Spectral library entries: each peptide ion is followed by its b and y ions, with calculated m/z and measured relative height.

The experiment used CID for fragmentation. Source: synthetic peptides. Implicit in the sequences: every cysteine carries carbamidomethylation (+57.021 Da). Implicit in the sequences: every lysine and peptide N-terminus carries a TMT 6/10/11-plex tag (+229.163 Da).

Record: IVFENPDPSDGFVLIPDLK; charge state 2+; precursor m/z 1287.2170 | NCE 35
376.276 (0.04) <y1>
442.323 (0.07) <b2>
489.360 (0.40) <y2>
589.391 (0.07) <b3>
604.387 (0.02) <y3>
701.440 (1.00) <y4>
716.916 (0.02) <y11^2>
718.434 (0.20) <b4>
814.524 (0.15) <y5>
832.477 (0.34) <b5>
927.608 (0.13) <y6>
928.504 (0.07) <y15^2>
929.529 (0.05) <b6>
1026.676 (0.07) <y7>
1044.556 (0.83) <b7>
1173.745 (0.02) <y8>
1228.641 (0.02) <b9>
1230.766 (0.42) <y9>
1343.668 (0.42) <b10>
1345.793 (0.09) <y10>
1400.690 (0.02) <b11>
1432.825 (0.01) <y11>
1529.878 (0.56) <y12>
1547.758 (0.06) <b12>
1644.905 (0.02) <y13>
1646.826 (0.11) <b13>
1741.957 (0.18) <y14>
1759.910 (0.15) <b14>
1856.000 (0.09) <y15>
1872.995 (0.53) <b15>
1985.043 (0.01) <y16>

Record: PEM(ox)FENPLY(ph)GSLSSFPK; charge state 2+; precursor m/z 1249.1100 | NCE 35
376.276 (0.08) <y1>
456.266 (0.18) <b2>
473.328 (1.00) <y2>
603.301 (0.08) <b3>
620.397 (0.24) <y3>
707.429 (0.28) <y4>
750.369 (0.08) <b4>
794.461 (0.32) <y5>
874.429 (0.01) <y13^2>
879.412 (0.37) <b5>
907.545 (0.12) <y6>
993.455 (0.65) <b6>
994.577 (0.29) <y7>
1021.481 (0.01) <y15^2>
1051.599 (0.48) <y8>
1086.002 (0.03) <y16^2>
1090.508 (0.04) <b7>
1203.592 (0.20) <b8>
1294.628 (0.13) <y9>
1407.712 (0.09) <y10>
1446.621 (0.25) <b9>
1503.643 (0.10) <b10>
1504.765 (0.61) <y11>
1590.675 (0.01) <b11>
1618.808 (0.29) <y12>
1703.759 (0.05) <b12>
1747.851 (0.02) <y13>
1790.791 (0.02) <b13>
1877.823 (0.01) <b14>
1894.919 (0.07) <y14>

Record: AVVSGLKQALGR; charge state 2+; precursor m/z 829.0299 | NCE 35
301.207 (0.50) <b1>
400.276 (0.90) <b2>
416.262 (0.10) <y4>
499.344 (0.30) <b3>
544.320 (0.10) <y5>
557.373 (0.20) <b7^2>
579.861 (0.20) <y9^2>
586.376 (0.50) <b4>
621.403 (0.10) <b8^2>
629.396 (0.20) <y10^2>
643.398 (0.20) <b5>
656.921 (0.50) <b9^2>
678.930 (0.30) <y11^2>
713.463 (0.60) <b10^2>
741.974 (0.30) <b11^2>
756.482 (0.20) <b6>
901.578 (0.20) <y6>
1014.662 (0.10) <y7>
1071.684 (0.30) <y8>
1113.740 (0.10) <b7>
1158.716 (1.00) <y9>
1241.798 (0.10) <b8>
1257.784 (0.70) <y10>
1312.835 (0.30) <b9>
1356.852 (0.40) <y11>
1482.941 (0.40) <b11>

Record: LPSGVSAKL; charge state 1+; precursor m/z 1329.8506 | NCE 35
489.360 (0.04) <y2>
560.397 (0.04) <y3>
584.361 (0.02) <b4>
647.429 (0.09) <y4>
683.429 (0.06) <b5>
746.497 (0.01) <y5>
770.461 (0.05) <b6>
803.519 (0.05) <y6>
841.498 (0.06) <b7>
890.551 (0.01) <y7>
987.604 (1.00) <y8>
1198.756 (0.36) <b8>

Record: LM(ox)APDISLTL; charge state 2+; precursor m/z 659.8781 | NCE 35
233.150 (0.44) <y2>
433.266 (0.17) <y4>
561.327 (0.11) <b3>
758.429 (0.06) <y7>
773.406 (0.06) <b5>
886.491 (0.50) <b6>
973.523 (0.22) <b7>
1086.607 (1.00) <b8>

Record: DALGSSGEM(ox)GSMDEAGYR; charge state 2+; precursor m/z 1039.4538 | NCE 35
338.182 (0.01) <y2>
345.197 (0.29) <b1>
395.204 (0.04) <y3>
416.234 (0.21) <b2>
466.241 (0.33) <y4>
529.318 (0.32) <b3>
586.340 (0.17) <b4>
595.283 (1.00) <y5>
673.372 (0.16) <b5>
710.310 (0.11) <y6>
760.404 (0.13) <b6>
817.425 (0.07) <b7>
841.351 (0.06) <y7>
867.359 (0.02) <y17^2>
928.383 (0.09) <y8>
946.468 (0.43) <b8>
985.404 (0.22) <y9>
1093.503 (0.07) <b9>
1132.440 (0.15) <y10>
1150.525 (0.03) <b10>
1237.557 (0.04) <b11>
1261.482 (0.02) <y11>
1318.504 (0.11) <y12>
1368.597 (0.04) <b12>
1405.536 (0.09) <y13>
1483.624 (0.44) <b13>
1492.568 (0.06) <y14>
1549.589 (0.28) <y15>
1612.667 (0.12) <b14>
1662.673 (0.06) <y16>
1683.704 (0.04) <b15>
1733.711 (0.18) <y17>
1740.725 (0.02) <b16>
1903.789 (0.05) <b17>

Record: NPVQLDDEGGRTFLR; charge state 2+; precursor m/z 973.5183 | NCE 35
344.213 (0.16) <b1>
435.271 (0.01) <y3>
441.266 (0.03) <b2>
468.257 (0.02) <y8^2>
525.770 (0.01) <y9^2>
536.319 (0.08) <y4>
540.334 (0.08) <b3>
668.393 (0.13) <b4>
692.420 (0.01) <y5>
749.442 (0.01) <y6>
753.389 (0.01) <y13^2>
756.386 (0.02) <b12^2>
781.477 (0.09) <b5>
801.915 (0.12) <y14^2>
806.463 (0.16) <y7>
829.920 (0.04) <b13^2>
886.462 (0.26) <b14^2>
896.504 (1.00) <b6>
935.506 (0.66) <y8>
1011.531 (0.63) <b7>
1050.533 (0.45) <y9>
1140.573 (0.13) <b8>
1165.560 (0.02) <y10>
1197.595 (0.01) <b9>
1254.616 (0.01) <b10>
1278.644 (0.02) <y11>
1406.702 (0.01) <y12>
1410.718 (0.06) <b11>
1602.823 (0.03) <y14>
1771.918 (0.07) <b14>

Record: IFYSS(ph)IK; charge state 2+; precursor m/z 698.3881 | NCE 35
343.254 (0.43) <b1>
376.276 (0.62) <y1>
489.360 (1.00) <y2>
490.323 (0.51) <b2>
527.265 (0.04) <y6^2>
653.386 (0.27) <b3>
656.358 (0.59) <y3>
740.418 (0.11) <b4>
743.390 (0.06) <y4>
906.453 (0.10) <y5>
907.416 (0.07) <b5>
1020.500 (0.04) <b6>
1053.522 (0.29) <y6>